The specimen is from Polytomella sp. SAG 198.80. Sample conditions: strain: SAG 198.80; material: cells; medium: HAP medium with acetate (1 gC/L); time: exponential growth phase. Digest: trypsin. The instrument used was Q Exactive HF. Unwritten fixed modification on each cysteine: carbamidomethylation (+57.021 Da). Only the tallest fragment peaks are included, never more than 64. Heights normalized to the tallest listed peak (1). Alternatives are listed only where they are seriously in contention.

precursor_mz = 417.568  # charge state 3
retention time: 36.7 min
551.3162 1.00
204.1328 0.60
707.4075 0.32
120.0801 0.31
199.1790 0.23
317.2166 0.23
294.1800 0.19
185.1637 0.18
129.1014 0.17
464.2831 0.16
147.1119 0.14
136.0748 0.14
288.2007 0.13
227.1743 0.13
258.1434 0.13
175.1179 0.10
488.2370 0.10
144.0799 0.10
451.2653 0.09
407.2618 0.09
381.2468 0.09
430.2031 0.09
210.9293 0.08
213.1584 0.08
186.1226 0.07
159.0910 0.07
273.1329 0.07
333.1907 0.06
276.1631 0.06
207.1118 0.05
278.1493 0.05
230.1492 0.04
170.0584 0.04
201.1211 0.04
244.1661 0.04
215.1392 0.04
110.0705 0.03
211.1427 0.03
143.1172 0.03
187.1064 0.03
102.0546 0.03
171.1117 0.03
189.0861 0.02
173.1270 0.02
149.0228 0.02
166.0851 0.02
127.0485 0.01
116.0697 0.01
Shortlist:
1. IISTEGVSGLFK (confidence 99%)
Modifications: none
Elemental formula: C57H95N13O18
Cleavages seen: 7 of 11
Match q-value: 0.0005
Source protein: Mitochondrial phosphate carrier protein (PPAR00522_LOCUS16904, A0A7S0V9K2)
Measured neutral mass: 1249.682 Da
Stretches of unproven order: S3-E5, G6-V7
Assigned peaks:
m/z 147.1119: y1
m/z 294.1800: y2
m/z 407.2618: y3
m/z 204.1328: y3^2+
m/z 464.2831: y4
m/z 551.3162: y5
m/z 276.1631: y5^2+
m/z 707.4075: y7
m/z 227.1743: b2
m/z 129.1014: y1-H2O
m/z 199.1790: a2
m/z 143.1172: int(GL-CO)
m/z 171.1117: int(GL)
m/z 173.1270: int(IS-CO)
m/z 187.1064: int(VS)
m/z 189.0861: int(ST)
m/z 201.1211: int(IS)
m/z 258.1434: int(SGL)
m/z 102.0546: immonium E
m/z 120.0801: immonium F